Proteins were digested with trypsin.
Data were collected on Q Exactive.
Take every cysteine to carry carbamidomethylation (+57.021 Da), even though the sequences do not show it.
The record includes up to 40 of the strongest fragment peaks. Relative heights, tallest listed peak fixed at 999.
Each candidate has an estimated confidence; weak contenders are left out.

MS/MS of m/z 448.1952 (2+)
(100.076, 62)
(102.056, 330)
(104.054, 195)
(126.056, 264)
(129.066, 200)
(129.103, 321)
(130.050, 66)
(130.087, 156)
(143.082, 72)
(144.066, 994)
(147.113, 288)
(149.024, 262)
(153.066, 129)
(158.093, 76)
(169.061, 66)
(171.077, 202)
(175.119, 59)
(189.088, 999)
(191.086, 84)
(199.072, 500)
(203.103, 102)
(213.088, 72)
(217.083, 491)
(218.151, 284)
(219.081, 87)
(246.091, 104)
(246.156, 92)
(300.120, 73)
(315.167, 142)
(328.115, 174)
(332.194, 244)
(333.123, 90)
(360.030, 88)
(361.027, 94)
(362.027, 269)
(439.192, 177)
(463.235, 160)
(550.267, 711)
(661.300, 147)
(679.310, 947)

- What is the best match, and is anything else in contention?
  DTESMNAK [99%]

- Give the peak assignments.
  102.056 is imm E; 104.054 is imm M; 129.103 is y1-18; 130.087 is y1-17; 147.113 is y1; 189.088 is a2; 191.086 is internal SM-28; 199.072 is b2-18; 217.083 is b2; 218.151 is y2; 219.081 is internal SM; 246.091 is internal MN; 315.167 is y3-17; 328.115 is b3-18; 332.194 is y3; 333.123 is internal SMN; 439.192 is prec-18(2+); 463.235 is y4; 550.267 is y5; 661.300 is y6-18; 679.310 is y6

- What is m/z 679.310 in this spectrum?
  What appears at m/z 679.310 is y6, namely the last 6 residues (ESMNAK), charge 1+.

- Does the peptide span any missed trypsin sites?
  No.

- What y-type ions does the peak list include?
  y1, y2, y3, y4, y5 and y6.

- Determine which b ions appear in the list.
  b2.